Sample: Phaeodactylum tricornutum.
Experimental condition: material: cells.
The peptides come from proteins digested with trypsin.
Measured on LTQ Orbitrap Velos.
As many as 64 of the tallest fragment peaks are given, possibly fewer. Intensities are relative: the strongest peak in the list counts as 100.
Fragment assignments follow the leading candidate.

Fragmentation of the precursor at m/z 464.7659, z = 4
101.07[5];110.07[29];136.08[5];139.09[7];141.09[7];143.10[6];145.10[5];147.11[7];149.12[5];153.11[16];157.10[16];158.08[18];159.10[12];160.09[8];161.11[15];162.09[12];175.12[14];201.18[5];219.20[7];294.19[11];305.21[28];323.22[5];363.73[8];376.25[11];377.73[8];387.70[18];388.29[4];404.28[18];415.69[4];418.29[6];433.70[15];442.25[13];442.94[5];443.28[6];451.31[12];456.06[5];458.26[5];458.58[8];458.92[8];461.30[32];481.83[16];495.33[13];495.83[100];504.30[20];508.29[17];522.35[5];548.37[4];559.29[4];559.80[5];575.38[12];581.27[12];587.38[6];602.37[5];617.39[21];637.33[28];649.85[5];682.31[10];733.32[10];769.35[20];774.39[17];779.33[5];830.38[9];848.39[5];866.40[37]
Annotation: [(495.83, "b(4)++"), (866.40, "y(8)"), (461.30, "b(2)"), (617.39, "internal K[+304.2054]PS"), (769.35, "y(7)"), (404.28, "b(1)"), (433.70, "y(8)++"), (175.12, "y(1)"), (581.27, "y(5)"), (682.31, "y(6)"), (587.38, "internal GPK[+304.2054]"), (649.85, "y(9)++"), (848.39, "y(8)-H2O")]
Hits:
1. [+304.2054]-VGPK[+304.2054]PSTFSGDR (99%)
PTMs: an iTRAQ 8-plex tag on the N-terminus and an iTRAQ 8-plex tag on K4
Share of listed intensity explained: 36%
From protein: peptidylprolyl isomerase (PTTT1_LOCUS14884, A0A8J9S3Z4)
Position in protein: 113-124
Protein's organism: Phaeodactylum tricornutum
Precursor neutral mass: 1855.034 Da